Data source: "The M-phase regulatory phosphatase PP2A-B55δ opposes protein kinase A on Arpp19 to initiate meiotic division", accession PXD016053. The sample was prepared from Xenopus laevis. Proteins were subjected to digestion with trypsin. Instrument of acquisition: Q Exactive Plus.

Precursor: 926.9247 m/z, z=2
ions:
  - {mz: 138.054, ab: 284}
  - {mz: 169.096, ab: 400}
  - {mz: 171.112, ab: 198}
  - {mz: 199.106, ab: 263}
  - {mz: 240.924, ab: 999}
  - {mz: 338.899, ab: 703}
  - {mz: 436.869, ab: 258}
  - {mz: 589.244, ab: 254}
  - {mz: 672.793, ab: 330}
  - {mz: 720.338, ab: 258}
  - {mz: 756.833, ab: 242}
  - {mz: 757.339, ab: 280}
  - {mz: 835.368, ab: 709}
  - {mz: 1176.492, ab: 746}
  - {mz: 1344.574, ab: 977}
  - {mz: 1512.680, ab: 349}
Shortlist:
1. ATPAPAPAPEDDLDESEK: 85%
2. something unlisted: 15%
PTMs: none
Elemental formula: C78H121N19O33
Precursor error: -1.4 ppm
Share of listed intensity explained: 69%
Precursor neutral mass: 1851.835 Da
Interpreted peaks: 169.096 int(PA) | 171.112 int(TP-CO) | 199.106 int(TP) | 589.244 y5-H2O | 672.793 y12^2 | 720.338 y6 | 756.833 y14^2 | 757.339 y14^2 13C | 835.368 y7 | 1176.492 y10 | 1344.574 y12 | 1512.680 y14